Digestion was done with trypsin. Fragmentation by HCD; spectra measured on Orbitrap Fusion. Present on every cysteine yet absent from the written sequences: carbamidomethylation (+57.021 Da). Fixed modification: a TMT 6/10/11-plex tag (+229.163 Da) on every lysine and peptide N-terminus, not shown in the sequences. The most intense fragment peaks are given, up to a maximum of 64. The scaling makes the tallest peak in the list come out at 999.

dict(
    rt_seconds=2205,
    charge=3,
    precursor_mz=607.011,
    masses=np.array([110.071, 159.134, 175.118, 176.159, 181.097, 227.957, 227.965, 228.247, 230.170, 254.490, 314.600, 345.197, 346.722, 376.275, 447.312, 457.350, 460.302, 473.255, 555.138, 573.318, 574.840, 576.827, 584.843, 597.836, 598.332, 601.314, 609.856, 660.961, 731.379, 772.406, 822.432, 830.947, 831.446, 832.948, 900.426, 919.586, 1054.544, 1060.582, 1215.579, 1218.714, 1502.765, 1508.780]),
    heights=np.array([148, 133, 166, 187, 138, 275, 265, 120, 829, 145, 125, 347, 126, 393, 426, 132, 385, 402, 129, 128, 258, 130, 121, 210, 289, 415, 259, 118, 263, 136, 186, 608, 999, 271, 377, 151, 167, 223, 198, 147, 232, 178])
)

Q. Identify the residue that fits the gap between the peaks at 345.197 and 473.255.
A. The distance between the peaks is 128.058, which fits the residue mass of glutamine (Q), 128.059.

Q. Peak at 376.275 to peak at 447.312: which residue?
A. gap=71.037; residue=alanine (A); residue mass=71.037

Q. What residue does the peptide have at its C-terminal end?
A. Lysine, written K.

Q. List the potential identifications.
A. {"DQQPSDKDAK": "99%"}

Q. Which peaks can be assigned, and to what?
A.
230.170 → intact tag
345.197 → b1
376.275 → y1
447.312 → y2
460.302 → y4^2
473.255 → b2
573.318 → a3
601.314 → b3
609.856 → y7^2
772.406 → PSDKD internal
900.426 → b6
1218.714 → y7

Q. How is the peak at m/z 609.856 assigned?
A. m/z 609.856 corresponds to y7^2, i.e. the last 7 residues (PSDKDAK), charge 2+.

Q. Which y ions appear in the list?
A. y1, y2, y4 and y7.

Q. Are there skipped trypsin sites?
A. Uncut after K7; total 1.

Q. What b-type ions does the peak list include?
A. b1, b2, b3 and b6.